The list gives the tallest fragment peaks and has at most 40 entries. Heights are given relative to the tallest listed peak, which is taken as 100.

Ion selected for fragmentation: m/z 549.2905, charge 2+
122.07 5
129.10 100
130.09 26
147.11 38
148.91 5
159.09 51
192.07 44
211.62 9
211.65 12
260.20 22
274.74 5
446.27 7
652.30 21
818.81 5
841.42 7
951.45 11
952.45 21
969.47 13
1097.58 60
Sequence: KQEEHWLK 0.99
Calculated mass: 1096.5665 Da
Share of listed intensity explained: 69%
Backbone bonds with an ion: 5 of 7
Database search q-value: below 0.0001
From protein: Surfactin synthase subunit 1 (srfAA, P27206)
Position in protein: 2275-2282
Protein's organism: Bacillus subtilis
Residues the ladder does not order: E3-H5
Peak identities: y1-H2O 129.10; y1-NH3 130.09; y1 147.11; imm W 159.09; y2 260.20; y3 446.27; b5 652.30; y6 841.42; b7 951.45; y7-NH3 952.45; y7 969.47

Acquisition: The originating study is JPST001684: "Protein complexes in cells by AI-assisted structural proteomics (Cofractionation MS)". The sample was obtained from Bacillus subtilis subsp. subtilis str. 168. Sample details: strain: 168. Digestion: trypsin. Spectra were acquired on Q Exactive.